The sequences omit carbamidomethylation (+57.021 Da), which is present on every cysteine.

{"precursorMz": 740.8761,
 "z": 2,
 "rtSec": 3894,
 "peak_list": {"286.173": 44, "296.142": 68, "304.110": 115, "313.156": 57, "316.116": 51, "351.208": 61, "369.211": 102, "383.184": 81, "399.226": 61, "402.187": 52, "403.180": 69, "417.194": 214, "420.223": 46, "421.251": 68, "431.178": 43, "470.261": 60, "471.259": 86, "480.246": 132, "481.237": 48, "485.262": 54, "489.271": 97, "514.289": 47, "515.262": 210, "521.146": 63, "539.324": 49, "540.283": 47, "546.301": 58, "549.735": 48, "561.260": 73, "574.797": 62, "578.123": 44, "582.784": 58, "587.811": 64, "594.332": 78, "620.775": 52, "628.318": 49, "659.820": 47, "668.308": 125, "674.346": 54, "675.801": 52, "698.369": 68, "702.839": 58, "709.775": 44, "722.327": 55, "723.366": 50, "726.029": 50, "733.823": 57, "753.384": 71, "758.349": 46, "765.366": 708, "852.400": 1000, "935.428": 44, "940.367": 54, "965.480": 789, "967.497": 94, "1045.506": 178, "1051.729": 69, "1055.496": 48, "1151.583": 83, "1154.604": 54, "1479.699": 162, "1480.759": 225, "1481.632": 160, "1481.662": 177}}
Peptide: LSESVLSPSCFVR
Estimated probability: 99%
Mass error: -1.0 ppm
Backbone bonds with an ion: 7 of 12
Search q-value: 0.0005
Precursor neutral mass: 1479.738 Da
Residues whose order the peaks leave open: L1-E3, S9-C10, F11-R13
Annotated peaks: 304.11: int. SES, 383.18: y6++, 403.18: int. SESV, 417.19: b4, 421.25: y3, 668.31: y5, 698.37: b7-H2O, 765.37: y6, 852.40: y7, 965.48: y8, 1151.58: y10

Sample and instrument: Digestion: trypsin. Data acquired on timsTOF Pro.